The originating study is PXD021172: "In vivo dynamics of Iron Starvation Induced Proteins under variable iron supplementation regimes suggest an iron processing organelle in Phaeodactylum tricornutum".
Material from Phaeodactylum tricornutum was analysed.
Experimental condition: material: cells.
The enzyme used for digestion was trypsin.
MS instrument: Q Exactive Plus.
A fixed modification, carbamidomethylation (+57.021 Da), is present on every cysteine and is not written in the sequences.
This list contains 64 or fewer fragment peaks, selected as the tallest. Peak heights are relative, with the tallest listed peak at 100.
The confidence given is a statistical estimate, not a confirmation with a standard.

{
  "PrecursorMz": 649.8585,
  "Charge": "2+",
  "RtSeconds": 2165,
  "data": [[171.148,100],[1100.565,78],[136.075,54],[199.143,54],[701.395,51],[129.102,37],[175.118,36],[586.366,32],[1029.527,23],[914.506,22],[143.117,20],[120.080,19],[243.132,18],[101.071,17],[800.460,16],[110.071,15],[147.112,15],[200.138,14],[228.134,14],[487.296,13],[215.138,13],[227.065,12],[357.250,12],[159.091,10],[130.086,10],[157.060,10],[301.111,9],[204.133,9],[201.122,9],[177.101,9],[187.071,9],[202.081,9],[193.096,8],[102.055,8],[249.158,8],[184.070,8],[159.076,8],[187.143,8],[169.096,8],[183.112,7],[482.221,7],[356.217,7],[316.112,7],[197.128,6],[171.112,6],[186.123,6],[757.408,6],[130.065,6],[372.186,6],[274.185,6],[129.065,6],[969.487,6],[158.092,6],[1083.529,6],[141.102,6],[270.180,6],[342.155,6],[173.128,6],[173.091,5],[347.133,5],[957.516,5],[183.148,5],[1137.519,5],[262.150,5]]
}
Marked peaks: {"175.118": "y1", "274.185": "y2", "487.296": "y4", "586.366": "y5", "701.395": "y6", "800.460": "y7", "914.506": "y8", "1029.527": "y9", "1100.565": "y10", "199.143": "b2", "270.180": "b3", "158.092": "y1-NH3", "1083.529": "y10-NH3", "482.221": "b5-NH3", "171.148": "a2", "143.117": "internal VA-CO", "159.076": "internal AD-CO", "171.112": "internal VA", "187.071": "internal AD", "301.111": "internal ADN"}
Proposed sequence: VVADNVDVNVVR
P(correct): 0.99
Modifications: none
Formula: C55H95N17O19
Calculated monoisotopic mass: 1297.6990 Da
Precursor error: +2.6 ppm
Matched intensity: 52%
Bonds covered: 9 of 11
Protein match: Clp R domain-containing protein (PHATRDRAFT_51134, B7G704)
Taxon: Phaeodactylum tricornutum
Neutral mass: 1297.702 Da